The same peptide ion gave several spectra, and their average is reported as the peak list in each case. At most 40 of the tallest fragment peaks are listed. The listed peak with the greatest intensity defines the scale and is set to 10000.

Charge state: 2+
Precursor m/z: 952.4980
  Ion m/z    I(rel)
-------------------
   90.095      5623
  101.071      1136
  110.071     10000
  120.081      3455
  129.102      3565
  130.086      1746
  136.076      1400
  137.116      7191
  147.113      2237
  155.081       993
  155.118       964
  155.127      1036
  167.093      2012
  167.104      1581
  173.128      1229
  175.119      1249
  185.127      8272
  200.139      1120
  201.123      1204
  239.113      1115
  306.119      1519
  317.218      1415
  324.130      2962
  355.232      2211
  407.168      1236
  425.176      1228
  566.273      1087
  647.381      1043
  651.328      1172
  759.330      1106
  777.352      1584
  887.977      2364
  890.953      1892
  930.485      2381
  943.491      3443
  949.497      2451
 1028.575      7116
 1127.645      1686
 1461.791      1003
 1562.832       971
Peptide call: EGHTGER(+10.01)VPGTIGFATVR(+10.01) - 99%
Mods: a heavy SILAC label on R7 and a heavy SILAC label on R18
Molecular formula: C69[13C]12H130N18[15N]8O26
Theoretical neutral mass: 1902.9815 Da
Bonds covered: 9 of 17
From protein: 4-hydroxy-tetrahydrodipicolinate reductase (dapB, P04036)
Position in protein: 195-212
Protein's organism: Escherichia coli
Fragment ions: 185.13 y1; 1028.58 y10; 1127.65 y11; 647.38 y12^2; 887.98 y17^2; 324.13 b3; 425.18 b4; 777.35 b7; 566.27 b11^2; 651.33 b13^2; 306.12 b3-H2O; 407.17 b4-H2O; 943.49 parent-H2O^2; 155.08 int. PG; 173.13 int. TV-CO; 201.12 int. TV; 239.11 int. HT; 110.07 H immonium; 120.08 F immonium

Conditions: The specimen is from Escherichia coli. Fragmentation method: HCD.